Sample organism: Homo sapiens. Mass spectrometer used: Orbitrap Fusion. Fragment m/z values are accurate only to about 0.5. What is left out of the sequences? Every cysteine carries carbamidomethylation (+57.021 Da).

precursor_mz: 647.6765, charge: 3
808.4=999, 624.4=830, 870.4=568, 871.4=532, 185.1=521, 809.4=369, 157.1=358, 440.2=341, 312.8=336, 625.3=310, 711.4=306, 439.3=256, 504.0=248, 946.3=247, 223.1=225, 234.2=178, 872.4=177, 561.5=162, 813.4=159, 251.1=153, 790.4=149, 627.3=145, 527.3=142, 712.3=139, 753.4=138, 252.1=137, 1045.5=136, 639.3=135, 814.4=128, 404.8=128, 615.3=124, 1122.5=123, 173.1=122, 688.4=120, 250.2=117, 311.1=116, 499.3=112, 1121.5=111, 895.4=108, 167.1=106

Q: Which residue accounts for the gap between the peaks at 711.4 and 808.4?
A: The gap is 97.0, which matches proline (P), residue mass 97.1.

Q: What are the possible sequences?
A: LK[Label:13C(6)15N(2)]PGGVGAPSSSSPSPSPSAR[Label:13C(6)15N(4)] 0.99

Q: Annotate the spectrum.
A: 185.1 -> y1; 440.2 -> y4; 527.3 -> y5; 624.4 -> y6; 312.8 -> y6++; 711.4 -> y7; 808.4 -> y8; 404.8 -> y8++; 895.4 -> y9; 627.3 -> y13++; 250.2 -> b2; 688.4 -> b8; 167.1 -> y1-H2O; 790.4 -> y8-H2O; 870.4 -> b20-H2O++ or b20-NH3++; 625.3 -> y6 isotope; 712.3 -> y7 isotope; 809.4 -> y8 isotope